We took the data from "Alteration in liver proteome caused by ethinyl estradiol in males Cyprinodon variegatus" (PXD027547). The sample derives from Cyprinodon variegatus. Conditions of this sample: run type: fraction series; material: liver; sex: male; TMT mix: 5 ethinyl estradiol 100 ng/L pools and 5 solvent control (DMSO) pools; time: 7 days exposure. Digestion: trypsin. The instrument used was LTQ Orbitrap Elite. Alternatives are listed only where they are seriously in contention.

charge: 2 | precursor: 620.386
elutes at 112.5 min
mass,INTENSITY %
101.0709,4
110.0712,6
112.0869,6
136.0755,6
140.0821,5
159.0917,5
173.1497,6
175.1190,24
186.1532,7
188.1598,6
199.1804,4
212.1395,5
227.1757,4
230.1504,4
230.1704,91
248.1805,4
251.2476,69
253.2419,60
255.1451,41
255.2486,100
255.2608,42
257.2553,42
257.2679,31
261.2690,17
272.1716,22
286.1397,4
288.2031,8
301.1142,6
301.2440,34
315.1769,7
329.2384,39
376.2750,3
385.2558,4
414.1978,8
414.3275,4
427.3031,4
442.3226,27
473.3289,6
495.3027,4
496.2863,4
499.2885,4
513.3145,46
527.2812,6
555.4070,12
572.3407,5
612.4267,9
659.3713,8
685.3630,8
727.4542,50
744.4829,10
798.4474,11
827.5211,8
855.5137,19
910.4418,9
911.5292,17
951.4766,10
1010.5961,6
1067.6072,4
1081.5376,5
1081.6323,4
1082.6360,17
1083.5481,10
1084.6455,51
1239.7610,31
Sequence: [TMT6plex]-VLLGDQLPR
Confidence: very strong, 99%
Other contenders: -
Elemental formula: C53[13C]4H99N14[15N]O15
Share of listed intensity explained: 47%
Cleavages seen: 8 of 8
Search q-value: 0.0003
Source protein: Proteasome subunit beta (A0A3Q2D7G2)
Protein's organism: Cyprinodon variegatus
Precursor neutral mass: 1238.757 Da
Interpreted peaks:
y(1)	175.1190
y(2)	272.1716
y(3)	385.2558
y(4)	513.3145
y(6)	685.3630
y(7)	798.4474
y(8)	911.5292
b(1)	329.2384
b(2)	442.3226
b(3)	555.4070
b(4)	612.4267
b(5)	727.4542
b(6)	855.5137
y(2)-NH3	255.1451
y(4)-H2O	495.3027
y(4)-NH3	496.2863
a(1)	301.2440
a(2)	414.3275
a(6)	827.5211
parent	1239.7610
internal LGD	286.1397
internal GDQ	301.1142
internal LGDQ	414.1978
Imm-Q	101.0709
Imm-R-NH3	112.0869
whole tag	230.1704